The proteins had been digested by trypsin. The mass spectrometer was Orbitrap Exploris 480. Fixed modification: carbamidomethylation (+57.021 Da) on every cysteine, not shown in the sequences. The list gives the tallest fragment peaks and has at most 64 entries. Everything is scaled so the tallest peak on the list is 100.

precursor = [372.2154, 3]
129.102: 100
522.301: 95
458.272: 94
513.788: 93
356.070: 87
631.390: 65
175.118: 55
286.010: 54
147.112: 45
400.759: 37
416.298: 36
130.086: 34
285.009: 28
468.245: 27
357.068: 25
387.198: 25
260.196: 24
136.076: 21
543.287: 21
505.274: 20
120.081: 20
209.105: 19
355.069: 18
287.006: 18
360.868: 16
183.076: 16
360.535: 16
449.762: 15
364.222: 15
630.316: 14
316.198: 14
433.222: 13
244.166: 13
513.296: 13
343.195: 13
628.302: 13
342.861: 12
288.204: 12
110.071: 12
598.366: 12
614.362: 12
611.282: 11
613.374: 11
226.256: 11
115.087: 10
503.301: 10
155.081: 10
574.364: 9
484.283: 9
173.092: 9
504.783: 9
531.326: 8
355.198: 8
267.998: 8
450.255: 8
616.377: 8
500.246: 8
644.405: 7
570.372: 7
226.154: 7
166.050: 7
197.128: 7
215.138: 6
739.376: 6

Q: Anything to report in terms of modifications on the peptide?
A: No, nothing to report.

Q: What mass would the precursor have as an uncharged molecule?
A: Mass (neutral) 1113.624 Da, computed as (m/z − 1.00728) × 3.

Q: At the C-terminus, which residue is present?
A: R, arginine.

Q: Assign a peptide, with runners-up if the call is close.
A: {"AQDRLDKIR": "very high, 99%"}

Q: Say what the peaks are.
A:
- 175.118: y1
- 288.204: y2
- 416.298: y3
- 531.326: y4
- 644.405: y5
- 400.759: y6^2
- 458.272: y7^2
- 522.301: y8^2
- 449.762: y7-17^2
- 513.296: y8-18^2
- 513.788: y8-17^2
- 183.076: b2-17
- 500.246: internal-DRLD

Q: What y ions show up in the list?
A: y1, y2, y3, y4, y5, y6, y7 and y8.

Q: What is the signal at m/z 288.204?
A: m/z 288.204, ion y2, the last 2 residues (IR), charge 1+.

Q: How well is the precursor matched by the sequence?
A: The error is -1.0 ppm, given a calculated m/z of 372.2158.

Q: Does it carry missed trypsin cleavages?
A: 2 left uncut: after R4 and K7.